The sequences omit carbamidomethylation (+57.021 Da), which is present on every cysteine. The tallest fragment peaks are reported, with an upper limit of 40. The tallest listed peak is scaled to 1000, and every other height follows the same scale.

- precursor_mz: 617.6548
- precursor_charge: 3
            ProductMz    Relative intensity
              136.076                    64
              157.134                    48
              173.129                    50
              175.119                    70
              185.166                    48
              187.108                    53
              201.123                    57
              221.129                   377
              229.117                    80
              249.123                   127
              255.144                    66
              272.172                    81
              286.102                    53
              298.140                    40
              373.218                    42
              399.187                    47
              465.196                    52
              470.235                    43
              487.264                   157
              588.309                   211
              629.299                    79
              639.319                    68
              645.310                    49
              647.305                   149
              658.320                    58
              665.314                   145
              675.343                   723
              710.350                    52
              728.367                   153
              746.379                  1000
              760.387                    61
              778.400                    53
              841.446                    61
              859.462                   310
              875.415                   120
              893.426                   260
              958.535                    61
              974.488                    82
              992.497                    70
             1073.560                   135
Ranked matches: {"TFTDSLIDVLASTNTPR": "99%"}
Modified residues: none
Theoretical neutral mass: 1849.9422 Da
Mass error: +0.2 ppm
Matched intensity: 89%
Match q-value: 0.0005
Protein match: MICOS complex subunit (SMACR_04959, A0A8S9A5P9)
Protein positions: 92-108
Neutral mass: 1849.943 Da
Ion assignments:
ion	m/z
y7	746.379
y6	675.343
a2	221.129
y8	859.462
b8	893.426
y5	588.309
y4	487.264
y7-H2O	728.367
b6-H2O	647.305
b6	665.314
y10	1073.560
b2	249.123
b8-H2O	875.415
b9-H2O	974.488
y2	272.172
internal ID	229.117
b9	992.497
y1	175.119
y2-NH3	255.144
b7-H2O	760.387
y8-H2O	841.446
y9	958.535
y6-NH3	658.320
internal SL	201.123
b7	778.400
b4	465.196
internal SL-CO	173.129
y4-NH3	470.235
y3	373.218

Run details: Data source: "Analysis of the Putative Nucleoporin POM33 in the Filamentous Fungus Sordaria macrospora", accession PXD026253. The sample was obtained from Sordaria macrospora. Proteolysis: trypsin. Instrument = Q Exactive HF. Note that fragments of known charge are reported as if singly charged.